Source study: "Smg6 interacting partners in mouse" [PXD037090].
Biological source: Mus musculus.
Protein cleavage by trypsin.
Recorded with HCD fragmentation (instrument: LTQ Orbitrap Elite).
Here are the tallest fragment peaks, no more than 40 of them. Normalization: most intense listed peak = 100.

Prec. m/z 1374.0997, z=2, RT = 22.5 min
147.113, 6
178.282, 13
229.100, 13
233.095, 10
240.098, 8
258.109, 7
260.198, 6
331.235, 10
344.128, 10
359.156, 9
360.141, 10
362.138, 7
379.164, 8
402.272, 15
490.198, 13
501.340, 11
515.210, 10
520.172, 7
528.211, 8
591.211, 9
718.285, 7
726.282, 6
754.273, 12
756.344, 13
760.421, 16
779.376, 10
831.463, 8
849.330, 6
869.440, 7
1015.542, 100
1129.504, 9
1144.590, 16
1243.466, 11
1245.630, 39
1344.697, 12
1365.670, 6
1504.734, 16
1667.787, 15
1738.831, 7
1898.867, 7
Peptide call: MTEQPMMC[Carbamidomethyl]AYC[Carbamidomethyl]VTEPSAGSDVAAIK
Match confidence: near certain
Calculated monoisotopic mass: 2746.1781 Da | Bond coverage: 19 of 24 | Protein: Medium-chain specific acyl-CoA dehydrogenase, mitochondrial (Acadm, P45952) | Location: 149-173 | Observed mass: 2746.185 Da | Residues the ladder does not order: M1-T2, P5-M6, P15-S16, G18-D20
Labelled peaks: y1 = 147.113; y2 = 260.198; y3 = 331.235; y4 = 402.272; y5 = 501.340; y8 = 760.421; y9 = 831.463; y11 = 1015.542; y12 = 1144.590; y13 = 1245.630; y14 = 1344.697; y15 = 1504.734; y16 = 1667.787; y17 = 1738.831; y18 = 1898.867; y21^2 = 1129.504; b2 = 233.095; b3 = 362.138; b4 = 490.198; b6 = 718.285; b7 = 849.330; b10 = 1243.466; b3-18 = 344.128; internal PM = 229.100; internal EQ-18 = 240.098; internal EQ = 258.109; internal TEQ = 359.156; internal PMM = 360.141; internal PSAGSD = 515.210; internal PMMC[Carbamidomethyl] = 520.172; internal PMMC[Carbamidomethyl]A = 591.211; internal PMMC[Carbamidomethyl]AY = 754.273